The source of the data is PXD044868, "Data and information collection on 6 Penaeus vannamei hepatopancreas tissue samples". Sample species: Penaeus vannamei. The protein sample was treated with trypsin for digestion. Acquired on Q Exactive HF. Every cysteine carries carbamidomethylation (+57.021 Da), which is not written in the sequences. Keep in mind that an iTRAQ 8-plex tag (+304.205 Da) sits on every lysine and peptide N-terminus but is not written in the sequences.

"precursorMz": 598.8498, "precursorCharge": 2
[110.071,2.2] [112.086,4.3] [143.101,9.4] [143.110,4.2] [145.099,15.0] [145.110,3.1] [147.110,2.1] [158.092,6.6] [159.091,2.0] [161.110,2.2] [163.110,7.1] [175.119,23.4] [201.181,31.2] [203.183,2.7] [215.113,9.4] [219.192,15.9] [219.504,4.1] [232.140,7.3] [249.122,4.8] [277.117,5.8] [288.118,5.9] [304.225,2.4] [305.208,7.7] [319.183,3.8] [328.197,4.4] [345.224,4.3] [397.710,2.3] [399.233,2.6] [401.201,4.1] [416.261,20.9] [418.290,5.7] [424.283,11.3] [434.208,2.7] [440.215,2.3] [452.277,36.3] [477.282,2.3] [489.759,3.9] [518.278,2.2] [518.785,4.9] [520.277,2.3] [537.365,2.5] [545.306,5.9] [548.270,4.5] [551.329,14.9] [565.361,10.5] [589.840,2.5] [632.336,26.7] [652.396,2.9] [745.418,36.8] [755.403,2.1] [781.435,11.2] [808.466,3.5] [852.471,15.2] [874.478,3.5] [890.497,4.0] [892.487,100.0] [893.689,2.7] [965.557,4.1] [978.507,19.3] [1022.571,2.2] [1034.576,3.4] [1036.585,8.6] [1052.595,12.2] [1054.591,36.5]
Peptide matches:
* FISEAIGR (99%)
Mods: only the fixed ones
Monoisotopic mass: 1195.6868 Da
Precursor mass error: -1.4 ppm
Intensity explained: 41%
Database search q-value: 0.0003
Neutral mass: 1195.685 Da
Peaks accounted for: 175.119 y(1); 232.140 y(2); 345.224 y(3); 416.261 y(4); 545.306 y(5); 632.336 y(6); 745.418 y(7); 452.277 b(1); 565.361 b(2); 652.396 b(3); 781.435 b(4); 852.471 b(5); 965.557 b(6); 1022.571 b(7); 158.092 y(1)-NH3; 215.113 y(2)-NH3; 328.197 y(3)-NH3; 399.233 y(4)-NH3; 424.283 a(1); 537.365 a(2); 589.840 p-H2O++; 288.118 internal-SEA; 401.201 internal-ISEA; 112.086 immonium R-NH3